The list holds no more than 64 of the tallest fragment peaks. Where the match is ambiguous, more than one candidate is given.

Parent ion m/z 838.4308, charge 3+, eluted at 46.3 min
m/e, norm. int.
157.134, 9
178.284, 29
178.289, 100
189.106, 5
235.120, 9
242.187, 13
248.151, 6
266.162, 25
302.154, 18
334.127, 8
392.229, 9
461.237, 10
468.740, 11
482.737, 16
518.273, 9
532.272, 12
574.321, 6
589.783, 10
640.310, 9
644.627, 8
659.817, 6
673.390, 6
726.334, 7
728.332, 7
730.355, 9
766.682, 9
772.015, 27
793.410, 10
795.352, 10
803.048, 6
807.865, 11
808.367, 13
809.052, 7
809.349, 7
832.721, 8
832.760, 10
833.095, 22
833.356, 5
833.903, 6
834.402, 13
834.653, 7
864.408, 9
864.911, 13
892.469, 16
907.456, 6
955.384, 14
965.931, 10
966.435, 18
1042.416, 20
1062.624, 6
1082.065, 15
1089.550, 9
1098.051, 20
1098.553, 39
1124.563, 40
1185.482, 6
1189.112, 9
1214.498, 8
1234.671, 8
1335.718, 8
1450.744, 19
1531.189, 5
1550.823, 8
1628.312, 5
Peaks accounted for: none made
Best candidate: none found
Neutral mass: 2512.271 Da

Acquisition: The sample was sourced from Escherichia coli. Protein cleavage by trypsin. Run on Orbitrap Fusion Lumos, fragmented with HCD.